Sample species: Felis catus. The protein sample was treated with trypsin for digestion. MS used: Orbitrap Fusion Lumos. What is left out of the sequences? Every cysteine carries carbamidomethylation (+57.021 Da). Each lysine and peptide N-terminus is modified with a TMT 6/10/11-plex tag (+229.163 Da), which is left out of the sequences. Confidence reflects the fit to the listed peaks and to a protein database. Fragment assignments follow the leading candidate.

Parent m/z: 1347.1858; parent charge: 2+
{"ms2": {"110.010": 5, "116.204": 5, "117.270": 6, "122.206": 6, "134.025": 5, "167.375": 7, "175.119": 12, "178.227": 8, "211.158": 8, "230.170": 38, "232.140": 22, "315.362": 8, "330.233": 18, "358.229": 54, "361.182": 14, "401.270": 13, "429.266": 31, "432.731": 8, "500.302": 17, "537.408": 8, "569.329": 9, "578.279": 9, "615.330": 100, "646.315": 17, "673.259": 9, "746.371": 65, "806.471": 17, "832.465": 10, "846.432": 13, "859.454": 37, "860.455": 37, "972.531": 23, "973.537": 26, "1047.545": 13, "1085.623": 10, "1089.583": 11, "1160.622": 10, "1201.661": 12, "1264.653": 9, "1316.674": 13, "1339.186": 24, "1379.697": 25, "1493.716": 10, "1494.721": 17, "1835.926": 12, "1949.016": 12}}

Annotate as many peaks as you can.
b4 (615.330) | b5 (746.371) | b1 (358.229) | cleaved tag (230.170) | b6 isotope (860.455) | b6 (859.454) | b2 (429.266) | b7 isotope (973.537) | b7 (972.531) | y2 (232.140) | a1 (330.233) | b3 (500.302) | y6 (646.315) | y14 isotope (1494.721) | y3 (361.182) | y8 (846.432) | a2 (401.270) | y1 (175.119) | b8 (1085.623) | y14 (1493.716) | y12 (1264.653)

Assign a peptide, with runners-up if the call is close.
QAADMILLDDNFASIVTGVEEGR (99%)

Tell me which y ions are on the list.
y1, y2, y3, y6, y8, y12 and y14.

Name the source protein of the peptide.
Sodium/potassium-transporting ATPase subunit alpha (ATP1A1, A0ABI8A2Q4), residues 774 to 796; it is shared, with other genes numbering 2.

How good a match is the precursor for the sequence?
By calculation the m/z is 1347.1863, which means an error of -0.4 ppm.

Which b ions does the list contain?
b1, b2, b3, b4, b5, b6, b7 and b8.